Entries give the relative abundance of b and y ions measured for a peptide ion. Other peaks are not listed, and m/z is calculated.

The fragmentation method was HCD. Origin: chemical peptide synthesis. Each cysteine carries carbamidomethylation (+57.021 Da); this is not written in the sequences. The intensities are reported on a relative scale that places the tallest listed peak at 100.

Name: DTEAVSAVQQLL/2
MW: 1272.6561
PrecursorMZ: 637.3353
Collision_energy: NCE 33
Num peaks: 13
132.102 57 y1
217.082 44 b2
245.186 46 y2
346.124 51 b3
373.245 10 y3
417.162 100 b4
501.303 10 y4
516.230 37 b5
603.262 10 b6
674.299 20 b7
758.441 3 y7
773.368 19 b8
1029.485 7 b10

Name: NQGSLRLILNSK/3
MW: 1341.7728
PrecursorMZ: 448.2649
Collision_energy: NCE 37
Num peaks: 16
147.113 56 y1
231.140 3 y4++
234.145 100 y2
243.109 12 b2
348.188 54 y3
422.274 19 y7++
461.272 76 y4
478.816 28 y8++
522.332 30 y9++
550.843 32 y10++
574.356 17 y5
614.872 2 y11++
687.440 8 y6
843.541 2 y7
995.600 3 b9
1100.679 2 y10

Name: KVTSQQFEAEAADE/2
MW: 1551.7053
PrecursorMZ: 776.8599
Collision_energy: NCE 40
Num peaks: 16
148.060 78 y1
228.171 9 b2
263.087 100 y2
329.218 15 b3
334.124 7 y3
410.222 5 b7++
474.743 5 b8++
510.261 3 b9++
544.309 15 b5
610.301 2 b11++
672.367 32 b6
819.436 18 b7
948.479 23 b8
1019.516 19 b9
1148.558 7 b10
1219.595 2 b11

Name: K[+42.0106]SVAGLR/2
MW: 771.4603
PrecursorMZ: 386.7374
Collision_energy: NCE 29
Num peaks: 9
175.119 13 y1
258.145 15 b2
288.203 2 y2
345.224 16 y3
357.213 7 b3
416.262 47 y4
428.250 1 b4
515.330 70 y5
602.362 100 y6

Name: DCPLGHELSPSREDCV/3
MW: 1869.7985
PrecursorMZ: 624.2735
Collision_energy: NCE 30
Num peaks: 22
118.086 8 y1
276.065 44 b2
278.117 6 y2
405.166 2 b7++
431.690 13 y7++
475.206 2 y8++
553.750 7 b10++
664.799 9 y11++
693.309 14 y12++
739.838 10 b13++
749.851 7 y13++
765.320 3 y6
797.352 3 b14++
798.378 100 y14++
809.325 3 b7
862.372 34 y7
922.409 2 b8
949.404 19 y8
1009.441 2 b9
1062.488 12 y9
1191.531 6 y10
1385.611 2 y12